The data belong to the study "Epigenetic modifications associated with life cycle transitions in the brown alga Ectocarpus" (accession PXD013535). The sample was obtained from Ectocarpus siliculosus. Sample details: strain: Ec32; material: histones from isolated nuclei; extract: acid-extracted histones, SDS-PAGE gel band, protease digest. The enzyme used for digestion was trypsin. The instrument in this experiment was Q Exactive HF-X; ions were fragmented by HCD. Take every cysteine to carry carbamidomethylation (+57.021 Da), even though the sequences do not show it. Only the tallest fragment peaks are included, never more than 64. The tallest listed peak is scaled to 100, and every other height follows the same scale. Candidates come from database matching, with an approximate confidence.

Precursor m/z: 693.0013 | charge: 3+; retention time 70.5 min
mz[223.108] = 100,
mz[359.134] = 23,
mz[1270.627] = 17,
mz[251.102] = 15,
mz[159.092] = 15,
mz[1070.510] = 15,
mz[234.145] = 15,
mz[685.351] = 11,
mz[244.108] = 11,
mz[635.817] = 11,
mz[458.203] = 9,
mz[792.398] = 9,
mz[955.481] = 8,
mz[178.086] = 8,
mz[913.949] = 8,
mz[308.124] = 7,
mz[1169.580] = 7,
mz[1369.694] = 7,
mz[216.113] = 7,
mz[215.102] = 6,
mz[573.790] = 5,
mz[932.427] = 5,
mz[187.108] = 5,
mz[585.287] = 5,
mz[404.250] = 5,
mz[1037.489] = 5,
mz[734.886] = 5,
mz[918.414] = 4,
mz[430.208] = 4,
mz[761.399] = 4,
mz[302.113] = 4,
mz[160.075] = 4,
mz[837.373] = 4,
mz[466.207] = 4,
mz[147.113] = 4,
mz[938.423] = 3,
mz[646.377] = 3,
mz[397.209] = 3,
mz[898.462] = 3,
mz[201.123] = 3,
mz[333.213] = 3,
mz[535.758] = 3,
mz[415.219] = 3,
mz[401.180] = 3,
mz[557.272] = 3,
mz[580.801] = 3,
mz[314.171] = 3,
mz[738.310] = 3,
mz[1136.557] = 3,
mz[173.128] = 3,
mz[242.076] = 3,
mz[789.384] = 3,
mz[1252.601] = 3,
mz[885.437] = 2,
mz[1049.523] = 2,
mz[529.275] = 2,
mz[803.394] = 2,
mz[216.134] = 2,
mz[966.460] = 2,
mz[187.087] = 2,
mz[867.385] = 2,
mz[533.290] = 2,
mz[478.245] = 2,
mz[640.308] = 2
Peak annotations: y1 +K at 147.113; y2 +S at 234.145; y3 +V at 333.213; y4 +A at 404.250; y5 +E at 533.290; y6 +L at 646.377; y7 +D at 761.399; y8 +H at 898.462; y9 +G at 955.481; y9^2 at 478.245; y10 +D at 1070.510; y10^2 at 535.758; y11 +V at 1169.580; y11^2 at 585.287; y12 +T at 1270.627; y12^2 at 635.817; y13 +V at 1369.694; y13^2 at 685.351; y14^2 +V at 734.886; y15^2 +D at 792.398; y16^2 +W at 885.437; y17^2 +G at 913.949; b2 +SY at 251.102; b3 +G at 308.124; b15^2 at 837.373; y2-H2O at 216.134; a2 at 223.108; internal-VT-CO at 173.128; internal-VS at 187.108; internal-VT at 201.123; internal-DV at 215.102; internal-GW-CO at 216.113; internal-GW at 244.108; internal-WD at 302.113; internal-DVV at 314.171; internal-GWD at 359.134; internal-WDV at 401.180; internal-DVVT at 415.219; internal-GWDV at 458.203; imm(W) at 159.092
Best candidate: SYGWDVVTVDGHDLEAVSK
Conf.: 0.99
Next best: n/a
PTMs: none; Elemental formula: C92H137N23O32; Share of listed intensity explained: 82%; Bonds covered: 17 of 18; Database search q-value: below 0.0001; Source protein: transketolase (Esi_0002_0327, D7FQF5); Position in protein: 273-291; Taxon: Ectocarpus siliculosus; Order taken from the database: S1-Y2